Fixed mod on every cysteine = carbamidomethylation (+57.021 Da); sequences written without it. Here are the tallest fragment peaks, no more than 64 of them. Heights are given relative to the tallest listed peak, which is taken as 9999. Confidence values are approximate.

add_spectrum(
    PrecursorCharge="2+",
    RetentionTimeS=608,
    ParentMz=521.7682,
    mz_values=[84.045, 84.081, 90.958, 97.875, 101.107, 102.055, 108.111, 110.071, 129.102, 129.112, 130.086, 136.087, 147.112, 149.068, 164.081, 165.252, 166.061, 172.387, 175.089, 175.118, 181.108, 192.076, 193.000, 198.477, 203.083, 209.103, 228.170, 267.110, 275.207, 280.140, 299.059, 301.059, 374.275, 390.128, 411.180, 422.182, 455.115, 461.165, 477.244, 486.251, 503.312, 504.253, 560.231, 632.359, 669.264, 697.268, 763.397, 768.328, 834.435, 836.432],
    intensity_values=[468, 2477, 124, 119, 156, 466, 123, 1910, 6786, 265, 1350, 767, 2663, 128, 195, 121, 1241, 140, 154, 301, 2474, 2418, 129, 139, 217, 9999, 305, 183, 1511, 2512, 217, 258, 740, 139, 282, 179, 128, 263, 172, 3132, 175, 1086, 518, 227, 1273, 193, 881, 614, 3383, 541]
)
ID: AHAMEEVKK
How sure: 99%
Modified residues: none
Theoretical neutral mass: 1041.5277 Da
Precursor mass error: -5.6 ppm
Matched intensity: 82%
Protein: KH domain-containing, RNA-binding, signal transduction-associated protein 1 (KHDRBS1, Q07666)
Location: 245-253
Taxon: Homo sapiens
Precursor neutral mass: 1041.522 Da
Residues the ladder does not order: none
Peaks accounted for:
- b2, 209.103
- y1-H2O, 129.102
- y7, 834.435
- y8^2, 486.251
- y1, 147.112
- b3, 280.140
- immonium K-NH3, 84.081
- a2, 181.108
- immonium H, 110.071
- y2, 275.207
- y1-NH3, 130.086
- b6, 669.264
- y6, 763.397
- y3, 374.275
- b7, 768.328
- immonium E-H2O, 84.045
- immonium E, 102.055
- VK internal, 228.170
- b4, 411.180
- AMEE internal, 461.165
- y5, 632.359
- AM internal, 203.083
- y4, 503.312
- y8-H2O^2, 477.244
- immonium K, 101.107
- AM-CO internal, 175.089

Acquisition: The sample was obtained from Homo sapiens. The sample: strain: K562; treatment: none (nuclear proteome); extract: nuclear extract, FASP digest; method: label-free, UPS2 spike-in. Spectra were acquired by HCD fragmentation.